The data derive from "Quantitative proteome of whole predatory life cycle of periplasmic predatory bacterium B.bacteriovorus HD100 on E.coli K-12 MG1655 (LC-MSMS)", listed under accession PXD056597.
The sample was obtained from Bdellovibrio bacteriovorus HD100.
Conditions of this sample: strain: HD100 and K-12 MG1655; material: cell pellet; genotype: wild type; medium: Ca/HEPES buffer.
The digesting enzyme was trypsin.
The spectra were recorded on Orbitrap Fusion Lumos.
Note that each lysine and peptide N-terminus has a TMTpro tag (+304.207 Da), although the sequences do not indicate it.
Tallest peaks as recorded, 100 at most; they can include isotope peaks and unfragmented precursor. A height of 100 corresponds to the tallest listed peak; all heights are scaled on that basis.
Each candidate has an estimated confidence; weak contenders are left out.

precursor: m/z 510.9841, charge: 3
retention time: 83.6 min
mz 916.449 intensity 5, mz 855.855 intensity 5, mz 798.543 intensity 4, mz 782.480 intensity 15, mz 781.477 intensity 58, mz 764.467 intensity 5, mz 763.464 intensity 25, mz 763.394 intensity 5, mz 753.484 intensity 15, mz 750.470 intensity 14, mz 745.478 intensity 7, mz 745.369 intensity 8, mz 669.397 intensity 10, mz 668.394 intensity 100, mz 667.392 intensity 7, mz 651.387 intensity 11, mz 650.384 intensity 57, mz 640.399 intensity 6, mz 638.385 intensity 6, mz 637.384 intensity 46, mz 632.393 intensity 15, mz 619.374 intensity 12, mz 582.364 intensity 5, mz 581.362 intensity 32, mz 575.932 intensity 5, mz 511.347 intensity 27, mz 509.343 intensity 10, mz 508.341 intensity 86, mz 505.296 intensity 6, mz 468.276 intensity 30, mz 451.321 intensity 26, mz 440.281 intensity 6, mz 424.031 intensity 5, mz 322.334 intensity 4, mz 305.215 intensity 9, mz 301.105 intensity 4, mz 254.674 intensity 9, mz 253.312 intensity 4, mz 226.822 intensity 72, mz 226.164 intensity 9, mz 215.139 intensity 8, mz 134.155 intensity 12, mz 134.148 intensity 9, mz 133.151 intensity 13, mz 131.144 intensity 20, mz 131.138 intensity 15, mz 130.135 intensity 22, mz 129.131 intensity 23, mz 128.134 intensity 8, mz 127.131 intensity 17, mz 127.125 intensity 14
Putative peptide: YLSLLEGK
Reliability: 0.99
Elemental formula: C59[13C]14H121N11[15N]4O19
Monoisotopic mass: 1529.9314 Da
Precursor error: -0.6 ppm
Matched intensity: 80%
Backbone bonds with an ion: 7 of 7
Neutral mass: 1529.930 Da
Order taken from the database: none
Peak assignments: 668.39 b3 | 508.34 y2 | 781.48 b4 | 650.38 b3-H2O | 637.38 y3 | 581.36 b2 | 468.28 b1 | 451.32 y1 | 763.46 b4-H2O | 129.13 reporter | 130.14 reporter | 131.14 reporter | 127.13 reporter | 131.14 reporter | 782.48 b4 isotope | 753.48 a4 | 750.47 y4 | 127.13 reporter | 133.15 reporter | 619.37 y3-H2O | 134.16 reporter | 651.39 b3-H2O isotope | 669.40 b3 isotope | 509.34 y2 isotope | 305.22 whole tag | 254.67 y2++ | 134.15 reporter | 226.16 y1++ | 128.13 reporter | 440.28 a1 | 638.39 y3 isotope | 640.40 a3 | 764.47 b4-H2O isotope | 582.36 b2 isotope